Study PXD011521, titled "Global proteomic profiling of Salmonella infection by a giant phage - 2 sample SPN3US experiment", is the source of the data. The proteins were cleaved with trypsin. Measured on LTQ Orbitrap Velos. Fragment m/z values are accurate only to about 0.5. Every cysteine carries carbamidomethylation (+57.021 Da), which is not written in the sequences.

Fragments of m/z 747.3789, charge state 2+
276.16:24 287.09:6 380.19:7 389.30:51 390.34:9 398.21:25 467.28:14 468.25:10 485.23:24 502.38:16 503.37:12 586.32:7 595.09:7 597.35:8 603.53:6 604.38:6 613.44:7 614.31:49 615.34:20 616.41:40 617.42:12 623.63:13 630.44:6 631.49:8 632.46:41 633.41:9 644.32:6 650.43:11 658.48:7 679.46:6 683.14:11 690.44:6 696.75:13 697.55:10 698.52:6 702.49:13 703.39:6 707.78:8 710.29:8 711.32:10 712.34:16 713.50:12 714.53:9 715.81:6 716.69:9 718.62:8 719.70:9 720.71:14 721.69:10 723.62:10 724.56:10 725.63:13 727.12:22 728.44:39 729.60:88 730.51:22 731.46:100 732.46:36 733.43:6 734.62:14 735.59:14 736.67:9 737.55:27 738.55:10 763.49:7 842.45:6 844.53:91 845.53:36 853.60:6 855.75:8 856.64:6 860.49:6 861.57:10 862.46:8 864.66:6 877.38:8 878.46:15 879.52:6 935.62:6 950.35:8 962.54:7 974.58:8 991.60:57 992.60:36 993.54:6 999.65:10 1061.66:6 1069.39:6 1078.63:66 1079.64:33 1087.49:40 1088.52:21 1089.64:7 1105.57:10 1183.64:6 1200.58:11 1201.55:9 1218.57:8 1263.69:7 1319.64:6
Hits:
1. ETGQSFLDNILTR 99%
Molecular formula: C64H104N18O23
Precursor mass error: -6.0 ppm
Intensity explained: 51%
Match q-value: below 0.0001
Fragment ions:
y2: 276.16
y3: 389.30
y3 13C: 390.34
b4-H2O: 398.21
b5-H2O: 485.23
y4: 502.38
y5: 616.41
y5 13C: 617.42
y11^2: 632.46
b6: 650.43
y12^2: 683.14
y6: 731.46
y6 13C: 732.46
b7: 763.49
y7: 844.53
y7 13C: 845.53
b8-H2O: 860.49
b8: 878.46
b8 13C: 879.52
y8: 991.60
y8 13C: 992.60
y9-NH3: 1061.66
y9: 1078.63
y9 13C: 1079.64
b10-H2O: 1087.49
b10: 1105.57
b11-H2O: 1200.58
b11-H2O 13C: 1201.55
b11: 1218.57
y11: 1263.69
b12: 1319.64